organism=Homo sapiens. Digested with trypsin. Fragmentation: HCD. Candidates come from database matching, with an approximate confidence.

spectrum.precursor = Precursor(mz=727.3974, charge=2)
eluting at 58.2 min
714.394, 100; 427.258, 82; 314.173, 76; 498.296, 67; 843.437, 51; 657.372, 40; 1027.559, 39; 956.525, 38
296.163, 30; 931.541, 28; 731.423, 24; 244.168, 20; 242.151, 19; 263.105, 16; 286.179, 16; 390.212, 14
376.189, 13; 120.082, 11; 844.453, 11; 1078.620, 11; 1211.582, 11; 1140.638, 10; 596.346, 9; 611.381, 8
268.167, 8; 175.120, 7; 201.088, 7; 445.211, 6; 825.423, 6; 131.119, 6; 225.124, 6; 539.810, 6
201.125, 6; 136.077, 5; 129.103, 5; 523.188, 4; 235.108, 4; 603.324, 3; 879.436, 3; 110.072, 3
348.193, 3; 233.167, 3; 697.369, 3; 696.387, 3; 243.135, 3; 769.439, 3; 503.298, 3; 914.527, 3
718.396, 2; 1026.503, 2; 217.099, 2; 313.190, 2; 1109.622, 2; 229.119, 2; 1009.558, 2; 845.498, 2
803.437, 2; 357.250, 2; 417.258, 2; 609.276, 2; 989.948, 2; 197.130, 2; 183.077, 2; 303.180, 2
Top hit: (ac)-GTLLALEGPGLSQR
Assignment confidence: 90%
Formula: C63H108N18O21; Intensity explained: 71%; Bond coverage: 11 of 13; From protein: Thrombospondin-2 (THBS2, P35442); Protein's organism: Homo sapiens; Residues the ladder does not order: G1-T2, P9-G10
Identified fragments: 714.394 -> y7, 427.258 -> b4, 314.173 -> b3, 498.296 -> b5, 843.437 -> y8, 657.372 -> y6, 1027.559 -> y10, 956.525 -> y9, 296.163 -> b3-H2O, 286.179 -> a3, 390.212 -> y3, 1140.638 -> y11, 611.381 -> b6, 268.167 -> int PGL, 175.120 -> y1, 201.088 -> b2, 825.423 -> y8-H2O, 225.124 -> int LE-H2O, 201.125 -> int LS, 697.369 -> y7-NH3, 696.387 -> y7-H2O, 243.135 -> int LE, 503.298 -> y4, 718.396 -> p-H2O²⁺, 1009.558 -> y10-H2O, 183.077 -> b2-H2O, 303.180 -> y2